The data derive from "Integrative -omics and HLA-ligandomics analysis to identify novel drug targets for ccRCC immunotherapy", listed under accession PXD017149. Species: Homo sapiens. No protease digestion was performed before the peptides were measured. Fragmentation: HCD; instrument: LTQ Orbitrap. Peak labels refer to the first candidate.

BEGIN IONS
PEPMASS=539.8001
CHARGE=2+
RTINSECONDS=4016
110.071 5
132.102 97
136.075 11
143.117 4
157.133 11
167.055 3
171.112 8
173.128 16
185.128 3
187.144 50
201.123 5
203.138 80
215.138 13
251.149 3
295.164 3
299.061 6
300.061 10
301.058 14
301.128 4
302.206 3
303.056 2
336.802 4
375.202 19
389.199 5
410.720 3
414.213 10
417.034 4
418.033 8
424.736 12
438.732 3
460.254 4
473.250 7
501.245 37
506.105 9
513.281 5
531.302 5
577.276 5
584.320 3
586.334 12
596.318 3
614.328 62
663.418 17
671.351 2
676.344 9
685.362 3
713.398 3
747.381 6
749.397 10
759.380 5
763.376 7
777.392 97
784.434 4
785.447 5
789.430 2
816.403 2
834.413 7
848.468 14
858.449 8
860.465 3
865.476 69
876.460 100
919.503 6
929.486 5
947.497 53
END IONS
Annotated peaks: 110.071 (immonium H); 132.102 (y1); 136.075 (immonium Y); 143.117 (int. VA-28); 171.112 (int. VA); 173.128 (a2); 185.128 (y2-18); 201.123 (b2); 203.138 (y2); 251.149 (int. HI); 301.128 (int. YH); 302.206 (y3); 389.199 (b6(2+)); 414.213 (int. LYH); 438.732 (b7(2+)); 473.250 (a4); 501.245 (b4); 513.281 (int. HIYV); 577.276 (int. YHIY); 586.334 (a5); 596.318 (b5-18); 614.328 (b5); 749.397 (a6); 759.380 (b6-18); 777.392 (b6); 848.468 (a7); 858.449 (b7-18); 876.460 (b7); 919.503 (a8); 929.486 (b8-18); 947.497 (b8)
Best hit: SLYHIYVAL, probability 99%
PTMs: none | Formula: C53H79N11O13 | Monoisotopic mass: 1077.5859 Da | Intensity explained: 68% | Protein match: Heme oxygenase 1 (HMOX1, P09601) | Position in protein: 53-61 | Neutral mass: 1077.586 Da | Residues the ladder does not order: S1-L2, Y3-H4